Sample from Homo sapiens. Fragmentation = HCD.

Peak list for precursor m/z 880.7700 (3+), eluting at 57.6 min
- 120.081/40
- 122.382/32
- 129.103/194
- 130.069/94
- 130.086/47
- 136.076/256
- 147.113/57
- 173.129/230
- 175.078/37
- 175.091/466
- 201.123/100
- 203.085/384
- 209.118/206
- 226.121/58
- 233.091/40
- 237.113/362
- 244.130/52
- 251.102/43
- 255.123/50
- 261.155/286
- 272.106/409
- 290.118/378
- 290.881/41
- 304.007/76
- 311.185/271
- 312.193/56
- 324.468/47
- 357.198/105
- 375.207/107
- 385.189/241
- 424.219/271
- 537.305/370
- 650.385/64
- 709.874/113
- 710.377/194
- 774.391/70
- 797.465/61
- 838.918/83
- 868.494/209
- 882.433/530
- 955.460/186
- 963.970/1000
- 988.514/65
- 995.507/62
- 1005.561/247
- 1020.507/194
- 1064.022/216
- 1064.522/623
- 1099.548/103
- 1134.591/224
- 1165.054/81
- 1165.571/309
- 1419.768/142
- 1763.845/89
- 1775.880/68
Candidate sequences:
* [Acetyl]-IRMASIYSEEGNIEHAFILYNK, very likely
Mods: acetylation on the N-terminus; Calculated monoisotopic mass: 2639.3054 Da; Explained intensity: 71%; Backbone bonds with an ion: 18 of 21; Protein: STAM-binding protein (STAMBP, O95630)
Fragment matches: 120.081 imm(F), 129.103 y1-H2O, 130.086 y1-NH3, 136.076 imm(Y), 147.113 y1, 173.129 int SI-CO, 175.091 int MA-CO, 201.123 int SI, 203.085 int MA, 233.091 int YS-H2O, 244.130 y2-NH3, 251.102 int YS, 261.155 y2, 272.106 int MAS-H2O, 290.118 int MAS, 424.219 y3, 537.305 y4, 650.385 y5, 709.874 y12++, 710.377 y12++ iso1, 774.391 y13++, 797.465 y6, 838.918 y14++, 868.494 y7, 882.433 y15++, 955.460 y16-NH3++, 963.970 y16++, 988.514 y8-NH3, 1005.561 y8, 1020.507 y17++, 1064.022 y18++, 1099.548 y19++, 1134.591 y9, 1165.054 y20++, 1763.845 y15